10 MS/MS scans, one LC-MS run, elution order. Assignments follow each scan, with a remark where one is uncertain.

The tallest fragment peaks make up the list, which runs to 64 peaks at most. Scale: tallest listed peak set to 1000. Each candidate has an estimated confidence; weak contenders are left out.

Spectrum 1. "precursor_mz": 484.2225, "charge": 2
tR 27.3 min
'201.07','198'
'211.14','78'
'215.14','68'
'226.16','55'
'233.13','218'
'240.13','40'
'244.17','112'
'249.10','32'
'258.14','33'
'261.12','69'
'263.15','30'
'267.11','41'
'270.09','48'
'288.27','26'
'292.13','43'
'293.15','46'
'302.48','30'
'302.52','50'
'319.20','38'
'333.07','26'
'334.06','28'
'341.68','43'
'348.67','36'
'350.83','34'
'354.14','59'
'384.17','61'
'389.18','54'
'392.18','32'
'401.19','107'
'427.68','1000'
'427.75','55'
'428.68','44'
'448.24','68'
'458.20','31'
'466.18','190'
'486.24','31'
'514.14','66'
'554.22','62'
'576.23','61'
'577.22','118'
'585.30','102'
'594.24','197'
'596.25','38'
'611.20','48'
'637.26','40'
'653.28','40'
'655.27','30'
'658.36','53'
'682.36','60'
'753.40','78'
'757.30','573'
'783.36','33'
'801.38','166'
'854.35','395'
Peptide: LPYQC(+119.00)PK
Chance of being right: 90%
Molecular formula: C42H66N10O12S2
Explained intensity: 62%
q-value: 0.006
Protein match: Complement factor I (CFI, P05156)
Residues: 63-69
Ion assignments: 211.14 [b2]; 226.16 [y2-18]; 233.13 [internal PY-28]; 244.17 [y2]; 261.12 [internal PY]; 292.13 [internal YQ]; 389.18 [internal PYQ]; 427.68 [y6(2+)]; 466.18 [y3]; 514.14 [internal YQC(+119.00)]; 576.23 [y4-18]; 577.22 [y4-17]; 594.24 [y4]; 611.20 [internal PYQC(+119.00)]; 757.30 [y5]; 854.35 [y6]

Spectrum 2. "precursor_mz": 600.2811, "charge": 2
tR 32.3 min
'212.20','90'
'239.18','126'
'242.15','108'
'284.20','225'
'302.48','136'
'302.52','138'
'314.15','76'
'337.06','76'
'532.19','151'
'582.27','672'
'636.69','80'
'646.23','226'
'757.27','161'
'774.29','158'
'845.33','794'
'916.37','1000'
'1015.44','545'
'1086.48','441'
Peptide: IAVAAQNC(+119.00)YK
Chance of being right: 85%
Other possibilities: something else - 15%
Molecular formula: C50H82N14O16S2
Explained intensity: 75%
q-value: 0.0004
Protein match: Triosephosphate isomerase (TPI1, P60174)
Residues: 60-69
Ion assignments: 242.15 [internal AVA]; 284.20 [b3]; 314.15 [internal AQN]; 532.19 [y3]; 646.23 [y4]; 757.27 [y5-17]; 774.29 [y5]; 845.33 [y6]; 916.37 [y7]; 1015.44 [y8]; 1086.48 [y9]

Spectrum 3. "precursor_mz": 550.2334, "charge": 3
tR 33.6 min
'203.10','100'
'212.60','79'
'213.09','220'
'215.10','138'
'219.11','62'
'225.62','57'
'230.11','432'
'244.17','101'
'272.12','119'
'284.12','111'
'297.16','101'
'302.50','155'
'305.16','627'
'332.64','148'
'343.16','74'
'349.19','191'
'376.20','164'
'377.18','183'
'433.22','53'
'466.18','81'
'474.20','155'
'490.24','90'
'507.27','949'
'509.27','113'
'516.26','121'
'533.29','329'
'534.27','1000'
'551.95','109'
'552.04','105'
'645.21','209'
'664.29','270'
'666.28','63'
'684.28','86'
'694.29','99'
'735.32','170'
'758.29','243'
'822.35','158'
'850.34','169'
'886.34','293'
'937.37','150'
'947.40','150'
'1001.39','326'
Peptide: TEESPSAPDAPTC(+119.00)PK
Chance of being right: 40%
Other possibilities: something else - 60%
Ion assignments: 203.10 [a2]; 213.09 [b2-18]; 244.17 [y2]; 272.12 [internal SPS]; 284.12 [internal APD]; 332.64 [y5(2+)]; 343.16 [internal SPSA]; 466.18 [y3]; 474.20 [y8(2+)]; 664.29 [y5]; 684.28 [b7-18]; 735.32 [y6]; 850.34 [y7]; 947.40 [y8]; 1001.39 [y9-17]

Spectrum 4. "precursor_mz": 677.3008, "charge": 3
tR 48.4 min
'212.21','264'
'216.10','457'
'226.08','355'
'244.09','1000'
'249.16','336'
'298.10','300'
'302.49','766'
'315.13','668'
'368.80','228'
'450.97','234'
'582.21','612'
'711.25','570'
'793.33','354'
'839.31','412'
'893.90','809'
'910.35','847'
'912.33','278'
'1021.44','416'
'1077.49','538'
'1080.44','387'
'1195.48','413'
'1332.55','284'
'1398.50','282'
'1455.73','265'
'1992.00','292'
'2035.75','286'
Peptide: NEAIQAAHDAVAQEGQC(+119.00)R
Chance of being right: 85%
Other possibilities: something else - 15%
Molecular formula: C79H128N28O31S2
Explained intensity: 64%
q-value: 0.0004
Protein match: Ubiquitin carboxyl-terminal hydrolase isozyme L1 (UCHL1, P09936)
Residues: 136-153
Ion assignments: 216.10 [a2]; 226.08 [b2-18]; 244.09 [b2]; 298.10 [b3-17]; 315.13 [b3]; 582.21 [y4]; 711.25 [y5]; 793.33 [y14-17(2+)]; 839.31 [y6]; 893.90 [y16(2+)]; 910.35 [y7]; 1080.44 [y9]; 1195.48 [y10]; 1332.55 [y11]

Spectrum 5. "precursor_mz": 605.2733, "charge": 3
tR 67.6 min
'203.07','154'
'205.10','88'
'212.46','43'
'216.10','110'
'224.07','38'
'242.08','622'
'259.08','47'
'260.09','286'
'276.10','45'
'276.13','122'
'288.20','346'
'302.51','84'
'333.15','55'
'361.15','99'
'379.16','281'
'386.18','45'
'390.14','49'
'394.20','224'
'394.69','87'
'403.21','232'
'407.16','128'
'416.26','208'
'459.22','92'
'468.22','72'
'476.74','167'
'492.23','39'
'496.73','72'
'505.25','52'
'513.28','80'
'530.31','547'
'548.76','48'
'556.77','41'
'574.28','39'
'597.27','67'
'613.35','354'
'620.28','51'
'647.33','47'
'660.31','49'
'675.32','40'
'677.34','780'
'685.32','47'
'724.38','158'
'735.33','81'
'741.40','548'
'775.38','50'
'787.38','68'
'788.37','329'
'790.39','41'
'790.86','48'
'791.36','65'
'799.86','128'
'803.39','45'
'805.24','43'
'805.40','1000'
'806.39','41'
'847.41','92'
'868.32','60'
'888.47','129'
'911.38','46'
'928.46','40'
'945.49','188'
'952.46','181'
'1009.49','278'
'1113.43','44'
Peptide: SQETGDLDVGGLQETDK with a sodium ion in place of a proton (+21.982 Da); the site is not settled
Chance of being right: 40%
Other possibilities: something else - 60%
Ion assignments: 216.10 [b2]; 492.23 [y4]; 620.28 [y5]; 735.33 [y14(2+)]; 790.39 [y7]; 799.86 [y15(2+)]; 847.41 [y8]; 868.32 [b8]; 928.46 [y9-18]

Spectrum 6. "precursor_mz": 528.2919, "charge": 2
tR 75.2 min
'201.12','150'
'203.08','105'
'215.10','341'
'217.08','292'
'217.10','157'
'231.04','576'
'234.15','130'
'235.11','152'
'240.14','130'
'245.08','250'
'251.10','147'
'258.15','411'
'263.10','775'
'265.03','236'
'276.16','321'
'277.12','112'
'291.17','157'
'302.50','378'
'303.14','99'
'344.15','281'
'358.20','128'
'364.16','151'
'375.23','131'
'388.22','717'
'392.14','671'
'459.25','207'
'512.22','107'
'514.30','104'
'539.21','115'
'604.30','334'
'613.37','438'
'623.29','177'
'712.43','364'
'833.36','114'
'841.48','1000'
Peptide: DVEVVRPLE
Chance of being right: 99%
Molecular formula: C46H78N12O16
Explained intensity: 27%
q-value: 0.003
Protein match: Nestin (NES, P48681)
Residues: 599-607
Ion assignments: 215.10 [b2]; 344.15 [b3]; 358.20 [y3]; 514.30 [y4]; 613.37 [y5]; 712.43 [y6]; 841.48 [y7]

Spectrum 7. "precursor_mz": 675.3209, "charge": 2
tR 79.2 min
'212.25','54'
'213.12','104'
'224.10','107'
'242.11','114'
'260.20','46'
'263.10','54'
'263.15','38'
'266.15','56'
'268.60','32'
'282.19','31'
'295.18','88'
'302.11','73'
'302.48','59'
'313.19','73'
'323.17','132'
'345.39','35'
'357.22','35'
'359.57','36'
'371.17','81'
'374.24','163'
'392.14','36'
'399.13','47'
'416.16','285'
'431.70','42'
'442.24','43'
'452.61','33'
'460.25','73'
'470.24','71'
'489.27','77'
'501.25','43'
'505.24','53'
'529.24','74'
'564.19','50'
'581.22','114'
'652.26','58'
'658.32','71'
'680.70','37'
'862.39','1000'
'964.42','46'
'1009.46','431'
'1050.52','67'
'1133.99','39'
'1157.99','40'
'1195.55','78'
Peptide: GPSVFPLAPC(+119.00)SR
Chance of being right: 85%
Other possibilities: something else - 15%
Molecular formula: C58H92N16O17S2
Explained intensity: 52%
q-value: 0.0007
Ion assignments: 224.10 [b3-18]; 242.11 [b3]; 323.17 [b4-18]; 431.70 [y7(2+)]; 470.24 [b5-18]; 505.24 [y8(2+)]; 564.19 [y4-17]; 581.22 [y4]; 652.26 [y5]; 862.39 [y7]; 1009.46 [y8]; 1195.55 [y10]

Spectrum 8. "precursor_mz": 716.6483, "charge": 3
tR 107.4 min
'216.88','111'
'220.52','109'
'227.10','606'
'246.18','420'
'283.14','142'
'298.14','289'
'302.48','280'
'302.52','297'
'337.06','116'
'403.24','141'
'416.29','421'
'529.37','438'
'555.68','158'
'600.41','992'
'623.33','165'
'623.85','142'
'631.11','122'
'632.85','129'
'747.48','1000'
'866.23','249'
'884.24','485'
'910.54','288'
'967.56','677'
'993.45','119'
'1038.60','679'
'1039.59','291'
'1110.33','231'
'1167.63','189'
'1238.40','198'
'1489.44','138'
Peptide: SDNC(+119.00)EDTPEAGYFAIAVVK
Chance of being right: 80%
Other possibilities: something else - 20%
Ion assignments: 227.10 [internal PE]; 246.18 [y2]; 298.14 [internal PEA]; 337.06 [internal NC(+119.00)]; 403.24 [internal FAIA]; 416.29 [y4]; 529.37 [y5]; 600.41 [y6]; 623.85 [y12-18(2+)]; 632.85 [y12(2+)]; 747.48 [y7]; 866.23 [b7-18]; 884.24 [b7]; 910.54 [y8]; 967.56 [y9]; 1038.60 [y10]; 1110.33 [b9]; 1167.63 [y11]; 1238.40 [b11]

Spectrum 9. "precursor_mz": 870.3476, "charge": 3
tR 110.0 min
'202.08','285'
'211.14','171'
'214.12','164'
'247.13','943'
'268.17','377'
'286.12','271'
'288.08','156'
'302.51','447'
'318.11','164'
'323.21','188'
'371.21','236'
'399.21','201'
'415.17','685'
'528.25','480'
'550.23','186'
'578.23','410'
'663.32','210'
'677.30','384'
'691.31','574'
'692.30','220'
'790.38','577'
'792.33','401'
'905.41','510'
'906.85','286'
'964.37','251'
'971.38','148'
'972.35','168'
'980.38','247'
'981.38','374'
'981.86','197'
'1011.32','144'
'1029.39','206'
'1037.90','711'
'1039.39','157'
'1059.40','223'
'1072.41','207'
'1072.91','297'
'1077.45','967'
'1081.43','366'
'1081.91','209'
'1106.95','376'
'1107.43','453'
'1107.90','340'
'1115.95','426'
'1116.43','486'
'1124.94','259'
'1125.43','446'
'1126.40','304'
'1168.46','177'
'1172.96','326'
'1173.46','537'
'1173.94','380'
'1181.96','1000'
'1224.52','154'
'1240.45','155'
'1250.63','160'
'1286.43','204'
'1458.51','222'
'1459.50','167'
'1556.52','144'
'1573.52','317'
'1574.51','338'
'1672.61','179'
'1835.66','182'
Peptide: LPGMEYVDGDFQC(+119.00)HTFDSSNVE
Chance of being right: 55%
Other possibilities: PLGMEYVDGDFQC(+119.00)HTFDSSNVE - 30%; something else - 15%
Two adjacent residues could be the other way round.
Ion assignments (top candidate): 202.08 [internal SN]; 211.14 [b2]; 214.12 [internal NV]; 247.13 [y2]; 268.17 [b3]; 286.12 [internal PGM]; 288.08 [internal DGD]; 318.11 [internal GME]; 371.21 [a4]; 399.21 [b4]; 415.17 [internal PGME]; 528.25 [b5]; 663.32 [a6]; 677.30 [internal PGMEYV]; 691.31 [b6]; 790.38 [b7]; 905.41 [b8]; 906.85 [b15(2+)]; 971.38 [b16-18(2+)]; 980.38 [b16(2+)]; 1029.39 [b17-17(2+)]; 1037.90 [b17(2+)]; 1072.41 [b18-18(2+)]; 1072.91 [b18-17(2+)]; 1077.45 [b10]; 1081.43 [b18(2+)]; 1116.43 [b19-17(2+)]; 1124.94 [b19(2+)]; 1125.43 [b19(2+)+i]; 1172.96 [b20-18(2+)]; 1173.46 [b20-18(2+)+i]; 1181.96 [b20(2+)]; 1224.52 [b11]

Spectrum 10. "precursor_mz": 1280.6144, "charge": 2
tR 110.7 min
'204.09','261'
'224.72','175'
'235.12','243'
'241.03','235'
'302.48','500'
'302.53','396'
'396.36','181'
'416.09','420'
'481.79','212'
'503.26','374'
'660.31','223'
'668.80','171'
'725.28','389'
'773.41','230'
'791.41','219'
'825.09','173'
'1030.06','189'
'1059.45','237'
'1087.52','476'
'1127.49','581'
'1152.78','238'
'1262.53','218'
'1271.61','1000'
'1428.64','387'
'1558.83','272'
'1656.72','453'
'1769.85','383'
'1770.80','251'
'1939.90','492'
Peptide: EVGTPHGIILDSVDAAFIC(+119.00)PGSSR
Chance of being right: 40%
Other possibilities: something else - 60%
Ion assignments: 235.12 [internal PH]; 503.26 [y5]; 660.31 [b7-18]; 725.28 [y6]; 773.41 [b8-18]; 791.41 [b8]; 1087.52 [y20(2+)]; 1127.49 [y10]; 1271.61 [precursor-18(2+)]; 1428.64 [y13]; 1656.72 [y15]; 1769.85 [y16]; 1939.90 [y18]

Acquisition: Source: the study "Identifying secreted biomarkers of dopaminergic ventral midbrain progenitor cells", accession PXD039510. Taxon: Homo sapiens. Secreted proteins from human embryonic stem cell-derived caudal (dopaminergic) and rostral ventral midbrain progenitor cultures were compared by shotgun proteomics to find supernatant biomarkers for quality control of cell therapy products for Parkinson's disease. The two variants differ only by FGF8b addition at day 9 for the caudal condition; global supernatant and extracellular-vesicle enriched fractions were analysed. Sample conditions: method: label-free LC-MS/MS, Q Exactive HF-X. Peptides were generated by digestion with trypsin. Dissociation method: HCD.